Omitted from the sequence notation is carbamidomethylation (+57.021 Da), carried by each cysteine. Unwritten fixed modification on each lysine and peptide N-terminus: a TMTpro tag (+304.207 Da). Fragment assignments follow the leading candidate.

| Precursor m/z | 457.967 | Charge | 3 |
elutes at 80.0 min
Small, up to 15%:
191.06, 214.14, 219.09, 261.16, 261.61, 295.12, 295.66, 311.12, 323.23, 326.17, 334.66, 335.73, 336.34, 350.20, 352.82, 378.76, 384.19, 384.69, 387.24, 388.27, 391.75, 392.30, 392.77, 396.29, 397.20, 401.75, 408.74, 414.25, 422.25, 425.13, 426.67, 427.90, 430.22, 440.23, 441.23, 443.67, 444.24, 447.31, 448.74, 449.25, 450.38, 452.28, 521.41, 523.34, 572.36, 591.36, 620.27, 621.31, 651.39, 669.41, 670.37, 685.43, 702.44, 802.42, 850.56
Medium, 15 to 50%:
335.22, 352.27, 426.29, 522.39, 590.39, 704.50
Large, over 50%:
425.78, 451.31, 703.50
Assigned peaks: {"y1": 451.31, "y2": 522.39, "y3": 669.41, "y3²⁺": 335.22, "y4²⁺": 391.75, "b3": 590.39, "b4": 703.50, "b4²⁺": 352.27, "b5": 850.56, "b5²⁺": 425.78, "b3-H2O": 572.36, "y1 M+1": 452.28, "y2 M+1": 523.34, "b3 M+1": 591.36, "y3 M+1": 670.37, "b4 M+1": 704.50}
Proposed peptide: VSVIFAK
How sure: 0.99
Elemental formula: C53[13C]14H112N10[15N]4O15
Calculated monoisotopic mass: 1370.8783 Da
Bonds covered: 4 of 6
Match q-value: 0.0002
Protein: Phenylalanine-4-hydroxylase (KY5_0293, A0A291Q0Q3)
Protein's organism: Streptomyces formicae
Order not fixed by the main ion series: V1-V3

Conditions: The sample material stems from Streptomyces formicae. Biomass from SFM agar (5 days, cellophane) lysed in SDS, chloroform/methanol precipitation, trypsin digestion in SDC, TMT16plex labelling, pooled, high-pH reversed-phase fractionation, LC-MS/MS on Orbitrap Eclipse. Experimental condition: material: whole-cell biomass; medium: SFM agar; time: 5 days growth. For digestion, trypsin was used. Instrument: Orbitrap Eclipse (fragmentation by CID). Expect fragment mass errors of up to 0.5 m/z.